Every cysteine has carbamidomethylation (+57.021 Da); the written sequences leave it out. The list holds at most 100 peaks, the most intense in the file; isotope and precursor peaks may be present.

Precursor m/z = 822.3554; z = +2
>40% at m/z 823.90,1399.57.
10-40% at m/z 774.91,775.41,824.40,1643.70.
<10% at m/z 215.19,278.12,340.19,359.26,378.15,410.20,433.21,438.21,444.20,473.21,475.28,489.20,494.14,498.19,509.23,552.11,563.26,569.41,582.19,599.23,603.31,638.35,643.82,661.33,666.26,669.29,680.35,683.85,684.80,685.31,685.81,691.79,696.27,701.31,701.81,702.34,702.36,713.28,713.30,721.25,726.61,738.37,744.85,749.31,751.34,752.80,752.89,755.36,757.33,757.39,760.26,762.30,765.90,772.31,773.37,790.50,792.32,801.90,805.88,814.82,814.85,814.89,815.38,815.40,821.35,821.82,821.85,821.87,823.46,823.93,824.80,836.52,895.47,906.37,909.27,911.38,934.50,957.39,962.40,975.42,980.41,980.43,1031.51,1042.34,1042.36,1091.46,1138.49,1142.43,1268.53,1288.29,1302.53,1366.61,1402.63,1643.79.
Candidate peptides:
1) YNVEY[+79.9663]QEYLQSK: 80%
2) YNVEYQEY[+79.9663]LQSK: 5%
The fragments leave the site open.
From protein: AMSH-like protease (STAMBPL1, Q96FJ0)
Residues: 129-140
Observed mass: 1642.696 Da
Matched peaks, assuming the first: 475.28 y(4), 638.35 y(5), 895.47 y(7), 1138.49 y(8), 1366.61 y(10), 489.20 b(4)-NH3, 773.37 p-H3PO4++, 1643.70 p

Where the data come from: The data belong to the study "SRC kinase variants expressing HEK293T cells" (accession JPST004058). The sample comes from Homo sapiens. Sample details: strain: HEK293T; material: cell lysate; extract: TiO2 phosphopeptide enrichment. Digested with trypsin.